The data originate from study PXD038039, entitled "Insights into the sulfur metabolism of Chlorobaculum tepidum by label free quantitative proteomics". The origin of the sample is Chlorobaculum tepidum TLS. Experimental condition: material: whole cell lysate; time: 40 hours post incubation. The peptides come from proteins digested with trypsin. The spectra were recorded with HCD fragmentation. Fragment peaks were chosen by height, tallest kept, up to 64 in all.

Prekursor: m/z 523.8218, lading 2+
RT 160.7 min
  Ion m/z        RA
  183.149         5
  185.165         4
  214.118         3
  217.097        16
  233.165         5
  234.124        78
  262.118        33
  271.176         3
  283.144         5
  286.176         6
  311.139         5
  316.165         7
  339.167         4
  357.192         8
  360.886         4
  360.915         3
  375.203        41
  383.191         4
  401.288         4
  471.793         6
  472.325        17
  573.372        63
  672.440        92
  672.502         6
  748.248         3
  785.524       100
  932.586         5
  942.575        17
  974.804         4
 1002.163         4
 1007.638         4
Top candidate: NFLVTALLR, 0.99
Molecular formula: C49H83N13O12; Calculated monoisotopic mass: 1045.6284 Da; Share of listed intensity explained: 80%; Backbone bonds with an ion: 6 of 8; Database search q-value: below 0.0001; Observed mass: 1045.629 Da; Order not fixed by the main ion series: L7-R9
Explained peaks:
  234.124 a2
  262.118 b2
  271.176 y2-NH3
  286.176 internal TAL
  357.192 b3-H2O
  375.203 b3
  401.288 y3
  472.325 y4
  573.372 y5
  672.440 y6
  785.524 y7
  932.586 y8